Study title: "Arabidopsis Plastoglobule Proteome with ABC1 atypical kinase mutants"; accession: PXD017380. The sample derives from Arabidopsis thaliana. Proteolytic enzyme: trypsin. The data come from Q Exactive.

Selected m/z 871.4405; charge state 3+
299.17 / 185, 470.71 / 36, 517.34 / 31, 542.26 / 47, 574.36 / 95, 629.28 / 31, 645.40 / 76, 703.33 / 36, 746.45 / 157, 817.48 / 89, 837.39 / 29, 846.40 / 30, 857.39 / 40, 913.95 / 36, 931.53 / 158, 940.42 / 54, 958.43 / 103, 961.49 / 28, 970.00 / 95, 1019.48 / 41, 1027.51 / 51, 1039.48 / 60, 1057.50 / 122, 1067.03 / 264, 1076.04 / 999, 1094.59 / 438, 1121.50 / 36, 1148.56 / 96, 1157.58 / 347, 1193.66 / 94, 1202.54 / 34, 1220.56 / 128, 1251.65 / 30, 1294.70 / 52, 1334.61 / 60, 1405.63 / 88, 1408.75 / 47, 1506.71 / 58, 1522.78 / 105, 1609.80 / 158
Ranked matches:
1. GQIYPDGSK[Carbamidomethyl]SNNTVYNATAGGIISK [weak, 60%]
Neutral mass: 2611.300 Da
Explained peaks:
- y5, 517.34
- y6, 574.36
- y7, 645.40
- y8, 746.45
- y9, 817.48
- y10, 931.53
- y11, 1094.59
- y12, 1193.66
- y13, 1294.70
- y14, 1408.75
- y15, 1522.78
- y19^2+, 970.00
- y20^2+, 1027.51
- y21^2+, 1076.04
- y22^2+, 1157.58
- b3, 299.17
- y19-NH3^2+, 961.49
- y21-H2O^2+, 1067.03
- y22-H2O^2+, 1148.56
- b5-NH3, 542.26
- b20-H2O^2+, 1039.48